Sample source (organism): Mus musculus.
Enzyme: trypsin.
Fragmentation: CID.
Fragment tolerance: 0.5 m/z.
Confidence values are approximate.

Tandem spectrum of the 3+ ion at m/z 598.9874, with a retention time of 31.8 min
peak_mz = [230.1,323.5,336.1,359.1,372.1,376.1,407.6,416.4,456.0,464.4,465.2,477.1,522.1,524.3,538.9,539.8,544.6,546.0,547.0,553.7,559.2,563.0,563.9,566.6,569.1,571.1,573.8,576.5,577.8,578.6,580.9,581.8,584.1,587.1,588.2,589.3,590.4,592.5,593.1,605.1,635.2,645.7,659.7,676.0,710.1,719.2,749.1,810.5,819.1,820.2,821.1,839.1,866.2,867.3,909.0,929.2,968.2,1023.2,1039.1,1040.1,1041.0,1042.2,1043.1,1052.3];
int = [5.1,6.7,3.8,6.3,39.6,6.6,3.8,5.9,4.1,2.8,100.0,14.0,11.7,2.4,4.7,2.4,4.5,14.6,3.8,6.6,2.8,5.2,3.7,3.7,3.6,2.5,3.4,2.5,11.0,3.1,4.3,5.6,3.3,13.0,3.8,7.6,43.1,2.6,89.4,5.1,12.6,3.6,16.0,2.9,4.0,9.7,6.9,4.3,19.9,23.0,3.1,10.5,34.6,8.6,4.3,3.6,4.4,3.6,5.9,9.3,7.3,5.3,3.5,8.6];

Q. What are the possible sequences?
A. [TMT6plex]-NRQDADFNQTK[TMT6plex]
Posterior probability: 0.99

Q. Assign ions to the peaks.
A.
- y1-17, 359.1
- b4^2, 372.1
- y1, 376.1
- b5^2, 407.6
- b6^2, 465.2
- y2, 477.1
- parent-18^3, 593.1
- y3, 605.1
- b9^2, 659.7
- y4, 719.2
- y5, 866.2
- y5 isotope, 867.3
- y7, 1052.3

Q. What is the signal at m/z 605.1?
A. The ion y3 gives the peak at m/z 605.1; it corresponds to the last 3 residues (QTK), charge 1+.

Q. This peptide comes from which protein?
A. BCLAF1 and THRAP3 family member 3 (Bclaf3, A2AG58), residues 517 to 527.

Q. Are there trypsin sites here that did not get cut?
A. 1 left uncut: after R2.

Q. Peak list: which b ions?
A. b4, b5, b6 and b9.